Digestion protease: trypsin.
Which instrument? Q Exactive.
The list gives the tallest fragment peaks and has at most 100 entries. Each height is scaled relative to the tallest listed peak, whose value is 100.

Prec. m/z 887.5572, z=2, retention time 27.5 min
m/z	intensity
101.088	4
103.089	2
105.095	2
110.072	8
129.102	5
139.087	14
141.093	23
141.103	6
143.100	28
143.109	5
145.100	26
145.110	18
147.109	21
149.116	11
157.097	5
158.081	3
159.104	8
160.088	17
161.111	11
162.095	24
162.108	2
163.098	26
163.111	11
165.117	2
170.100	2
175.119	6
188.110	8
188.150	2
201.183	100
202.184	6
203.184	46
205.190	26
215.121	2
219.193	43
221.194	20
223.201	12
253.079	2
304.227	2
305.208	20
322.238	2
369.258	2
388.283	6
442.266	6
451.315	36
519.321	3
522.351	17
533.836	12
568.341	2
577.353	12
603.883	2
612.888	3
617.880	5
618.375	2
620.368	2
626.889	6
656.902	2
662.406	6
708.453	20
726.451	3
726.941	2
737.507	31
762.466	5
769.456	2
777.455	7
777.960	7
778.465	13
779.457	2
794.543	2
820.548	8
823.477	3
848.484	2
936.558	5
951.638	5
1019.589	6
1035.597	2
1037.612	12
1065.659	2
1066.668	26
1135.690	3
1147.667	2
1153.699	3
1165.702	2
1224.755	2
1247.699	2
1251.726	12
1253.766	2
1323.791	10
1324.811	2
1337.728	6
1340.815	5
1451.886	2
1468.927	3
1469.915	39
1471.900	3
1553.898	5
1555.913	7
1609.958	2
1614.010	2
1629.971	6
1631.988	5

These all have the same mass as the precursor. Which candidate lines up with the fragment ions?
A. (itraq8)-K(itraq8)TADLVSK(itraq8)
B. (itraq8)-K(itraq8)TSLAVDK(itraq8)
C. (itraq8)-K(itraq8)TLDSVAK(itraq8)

C
Count the b and y ions that match: 6 for A, 6 for B and 15 for C.

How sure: almost certain
Annotation: 305.208 -> cleaved tag | 451.315 -> y(1)+ | 522.351 -> y(2)+ | 533.836 -> b(4)++ | 568.341 -> b(5)-H2O++ | 577.353 -> b(5)++ | 617.880 -> b(6)-H2O++ | 618.375 -> b(6)-NH3++ | 626.889 -> b(6)++ | 662.406 -> b(7)++ | 708.453 -> y(4)+ | 737.507 -> b(1)+ | 820.548 -> b(2)-H2O+ | 823.477 -> y(5)+ | 936.558 -> y(6)+ | 951.638 -> b(3)+ | 1019.589 -> y(7)-H2O+ | 1037.612 -> y(7)+ | 1066.668 -> b(4)+ | 1135.690 -> b(5)-H2O+ | 1153.699 -> b(5)+ | 1323.791 -> b(7)+